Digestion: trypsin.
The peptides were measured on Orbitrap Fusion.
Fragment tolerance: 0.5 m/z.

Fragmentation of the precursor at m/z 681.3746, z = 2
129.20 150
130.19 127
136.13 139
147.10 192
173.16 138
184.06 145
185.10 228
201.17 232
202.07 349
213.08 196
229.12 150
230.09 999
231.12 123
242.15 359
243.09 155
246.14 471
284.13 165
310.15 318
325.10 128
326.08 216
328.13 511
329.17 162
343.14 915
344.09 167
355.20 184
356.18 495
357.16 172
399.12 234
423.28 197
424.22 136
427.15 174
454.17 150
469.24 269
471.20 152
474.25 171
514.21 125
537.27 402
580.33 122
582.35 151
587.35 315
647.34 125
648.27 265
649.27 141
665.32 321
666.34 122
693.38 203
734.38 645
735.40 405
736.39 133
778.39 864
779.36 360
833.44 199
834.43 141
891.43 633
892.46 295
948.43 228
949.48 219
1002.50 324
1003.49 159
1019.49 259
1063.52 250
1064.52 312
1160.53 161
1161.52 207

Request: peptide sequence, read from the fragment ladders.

The neutral mass is 1360.735 Da for the 2+ precursor at m/z 681.3746.

y ladder, read from the C-terminal end, beginning with water plus a proton (19.018):
y1 147.10: +128.08 = K/Q
y2 310.15: +163.05 = Y
y3 423.28: +113.13 = L/I
y4 537.27: +113.99 = N
y5 665.32: +128.05 = K/Q
y6 778.39: +113.07 = L/I
y7 891.43: +113.04 = L/I
y8 1019.49: +128.06 = K/Q
What remains between the final y ion and the whole peptide (MH+)? 342.25 = perhaps R + W (order unknown)

From a start of one proton (1.007), the b ions read from the N-terminal end:
b2 230.09: +229.08 = perhaps D + N, or K/Q + T (order unknown)
b3 343.14: +113.05 = L/I
b4 471.20: +128.06 = K/Q

Combined: <gap 229.08>L(K/Q)LL(K/Q)NLY(K/Q). These steps give only the mass of each gap. Mass does not tell L from I, so L stands for either.

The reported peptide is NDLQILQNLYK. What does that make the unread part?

The gap of 229.08 is ND, calculated 229.070.
The whole peptide comes to 1360.735 Da, against 1360.735 measured.

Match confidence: 99%
Interpreted peaks:
147.10: y1+
310.15: y2+
423.28: y3+
537.27: y4+
665.32: y5+
778.39: y6+
891.43: y7+
1019.49: y8+
230.09: b2+
343.14: b3+
471.20: b4+
647.34: y5-H2O+
648.27: y5-NH3+
213.08: b2-NH3+
325.10: b3-H2O+
326.08: b3-NH3+
454.17: b4-NH3+
202.07: a2+
136.13: imm. Y
649.27: y5-NH3+ M+1
666.34: y5+ M+1
779.36: y6+ M+1
892.46: y7+ M+1